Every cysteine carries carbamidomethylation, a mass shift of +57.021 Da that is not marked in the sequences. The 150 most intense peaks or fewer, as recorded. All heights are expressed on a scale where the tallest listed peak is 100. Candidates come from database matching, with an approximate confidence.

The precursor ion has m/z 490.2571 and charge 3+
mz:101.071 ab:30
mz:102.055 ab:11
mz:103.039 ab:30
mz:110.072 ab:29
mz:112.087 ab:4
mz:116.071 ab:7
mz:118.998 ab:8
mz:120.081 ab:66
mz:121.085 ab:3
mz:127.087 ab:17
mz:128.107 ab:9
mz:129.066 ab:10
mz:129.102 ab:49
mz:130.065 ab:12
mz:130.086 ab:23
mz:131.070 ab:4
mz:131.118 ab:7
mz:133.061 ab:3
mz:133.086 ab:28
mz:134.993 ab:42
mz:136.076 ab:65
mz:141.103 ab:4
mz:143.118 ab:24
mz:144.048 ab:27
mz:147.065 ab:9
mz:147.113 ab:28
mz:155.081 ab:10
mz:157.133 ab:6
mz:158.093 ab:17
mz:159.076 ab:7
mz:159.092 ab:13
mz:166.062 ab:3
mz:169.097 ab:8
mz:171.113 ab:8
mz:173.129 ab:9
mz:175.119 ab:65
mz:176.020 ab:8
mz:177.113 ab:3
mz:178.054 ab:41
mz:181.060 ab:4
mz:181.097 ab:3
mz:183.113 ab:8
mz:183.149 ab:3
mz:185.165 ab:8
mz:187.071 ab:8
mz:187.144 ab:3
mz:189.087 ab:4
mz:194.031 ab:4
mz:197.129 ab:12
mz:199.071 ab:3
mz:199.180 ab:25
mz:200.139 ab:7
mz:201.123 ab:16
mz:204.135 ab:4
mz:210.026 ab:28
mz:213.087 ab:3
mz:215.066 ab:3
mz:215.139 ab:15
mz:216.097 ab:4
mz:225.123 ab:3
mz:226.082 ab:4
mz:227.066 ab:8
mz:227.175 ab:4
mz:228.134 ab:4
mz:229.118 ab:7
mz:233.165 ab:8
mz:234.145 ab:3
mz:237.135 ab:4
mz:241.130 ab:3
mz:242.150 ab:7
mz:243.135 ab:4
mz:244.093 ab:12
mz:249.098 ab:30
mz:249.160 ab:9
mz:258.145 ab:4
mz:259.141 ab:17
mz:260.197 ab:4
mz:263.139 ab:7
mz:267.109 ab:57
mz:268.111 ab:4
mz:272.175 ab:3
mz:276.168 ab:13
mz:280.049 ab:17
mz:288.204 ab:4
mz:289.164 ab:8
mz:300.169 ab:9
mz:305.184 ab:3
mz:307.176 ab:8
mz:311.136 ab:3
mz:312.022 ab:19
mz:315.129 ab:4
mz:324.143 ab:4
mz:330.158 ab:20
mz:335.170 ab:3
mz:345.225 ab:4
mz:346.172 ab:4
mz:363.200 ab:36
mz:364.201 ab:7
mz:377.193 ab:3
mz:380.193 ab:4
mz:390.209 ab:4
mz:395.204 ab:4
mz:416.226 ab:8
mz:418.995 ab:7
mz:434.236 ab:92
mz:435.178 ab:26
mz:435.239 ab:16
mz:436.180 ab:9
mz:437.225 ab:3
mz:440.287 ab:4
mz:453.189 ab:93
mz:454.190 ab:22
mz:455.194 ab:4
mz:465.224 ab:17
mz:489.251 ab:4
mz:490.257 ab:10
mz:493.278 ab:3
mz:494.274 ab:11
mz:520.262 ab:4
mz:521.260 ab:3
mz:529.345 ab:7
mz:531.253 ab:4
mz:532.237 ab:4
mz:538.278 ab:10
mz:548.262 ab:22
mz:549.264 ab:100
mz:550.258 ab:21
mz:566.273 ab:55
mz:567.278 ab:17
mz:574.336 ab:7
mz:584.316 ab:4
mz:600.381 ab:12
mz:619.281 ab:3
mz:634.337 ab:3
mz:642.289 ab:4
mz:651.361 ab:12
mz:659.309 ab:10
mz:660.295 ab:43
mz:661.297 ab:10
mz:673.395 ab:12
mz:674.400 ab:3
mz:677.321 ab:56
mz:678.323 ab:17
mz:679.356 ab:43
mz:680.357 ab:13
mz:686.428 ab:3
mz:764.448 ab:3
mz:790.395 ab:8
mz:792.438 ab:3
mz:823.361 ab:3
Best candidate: EHWLLIQDASTR (prob. 99%)
Theoretical neutral mass: 1467.7470 Da
Precursor mass error: +1.7 ppm
Intensity explained: 53%
Cleavages seen: 10 of 11
Protein: Cilia- and flagella-associated protein 43 (CFAP43, Q8NDM7)
Taxon: Homo sapiens
Precursor neutral mass: 1467.749 Da
Order taken from the database: E1-H2
Peaks accounted for: 175.119: y(1); 276.168: y(2); 363.200: y(3); 434.236: y(4); 549.264: y(5); 677.321: y(6); 267.109: b(2); 453.189: b(3); 566.273: b(4); 679.356: b(5); 792.438: b(6); 158.093: y(1)-NH3; 259.141: y(2)-NH3; 346.172: y(3)-NH3; 416.226: y(4)-H2O; 531.253: y(5)-H2O; 532.237: y(5)-NH3; 659.309: y(6)-H2O; 660.295: y(6)-NH3; 330.158: y(6)-H2O(2+); 249.098: b(2)-H2O; 435.178: b(3)-H2O; 548.262: b(4)-H2O; 102.055: a(1); 538.278: a(4); 651.361: a(5); 764.448: a(6); 490.257: prec(3+); 159.076: AS internal; 187.071: DA internal; 189.087: ST internal; 199.180: LL-CO internal; 216.097: QD-CO internal; 227.175: LL internal; 242.150: IQ internal; 244.093: QD internal; 272.175: WL-CO internal; 300.169: WL internal; 315.129: QDA internal; 101.071: imm Q; 110.072: imm H; 112.087: imm R-NH3; 159.092: imm W; 268.111: b(2)+i; 364.201: y(3)+i; 435.239: y(4)+i; 436.180: b(3)-H2O+i; 454.190: b(3)+i; 455.194: b(3)+2i; 567.278: b(4)+i; 661.297: y(6)-NH3+i; 678.323: y(6)+i; 680.357: b(5)+i

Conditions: The material is from Homo sapiens. The protease here was trypsin. These are HCD spectra.